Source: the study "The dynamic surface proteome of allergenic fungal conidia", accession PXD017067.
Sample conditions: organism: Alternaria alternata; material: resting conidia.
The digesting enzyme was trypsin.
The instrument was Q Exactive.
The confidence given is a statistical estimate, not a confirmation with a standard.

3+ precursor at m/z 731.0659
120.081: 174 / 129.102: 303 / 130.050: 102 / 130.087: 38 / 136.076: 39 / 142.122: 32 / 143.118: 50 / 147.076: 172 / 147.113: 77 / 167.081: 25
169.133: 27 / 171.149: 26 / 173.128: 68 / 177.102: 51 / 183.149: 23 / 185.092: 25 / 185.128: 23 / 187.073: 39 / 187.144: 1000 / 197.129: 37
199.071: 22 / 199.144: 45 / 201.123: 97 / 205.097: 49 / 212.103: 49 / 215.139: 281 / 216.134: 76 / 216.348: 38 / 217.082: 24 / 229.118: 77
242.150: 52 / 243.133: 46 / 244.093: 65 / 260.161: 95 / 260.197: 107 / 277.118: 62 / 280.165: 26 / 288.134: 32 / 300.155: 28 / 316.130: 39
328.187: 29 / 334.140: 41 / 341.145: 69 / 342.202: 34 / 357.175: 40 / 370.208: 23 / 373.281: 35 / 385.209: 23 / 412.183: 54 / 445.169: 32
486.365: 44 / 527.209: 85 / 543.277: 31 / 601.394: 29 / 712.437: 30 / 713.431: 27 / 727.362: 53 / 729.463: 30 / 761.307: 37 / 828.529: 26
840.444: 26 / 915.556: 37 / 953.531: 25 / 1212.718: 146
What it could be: {"TLEGFESSKPSLSVQDLILK": "high"}
Modified residues: none | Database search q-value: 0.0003
Fragment annotation: imm F 120.081 | y1-H2O 129.102 | y1-NH3 130.087 | y1 147.113 | internal PS-H2O 167.081 | internal SL-CO 173.128 | internal GF-CO 177.102 | internal PS 185.092 | internal EG 187.073 | y3²⁺ 187.144 | b2-H2O 197.129 | internal ES-H2O 199.071 | internal SL 201.123 | internal GF 205.097 | b2 215.139 | internal SK 216.134 | internal ES 217.082 | internal DL 229.118 | internal LE 243.133 | internal QD 244.093 | y2 260.197 | internal FE 277.118 | internal LEG 300.155 | internal EGF-H2O 316.130 | internal EGF 334.140 | internal DLI 342.202 | internal QDL 357.175 | y3 373.281 | internal PSLS 385.209 | y4 486.365 | y5 601.394 | y7 828.529 | y8 915.556 | y11 1212.718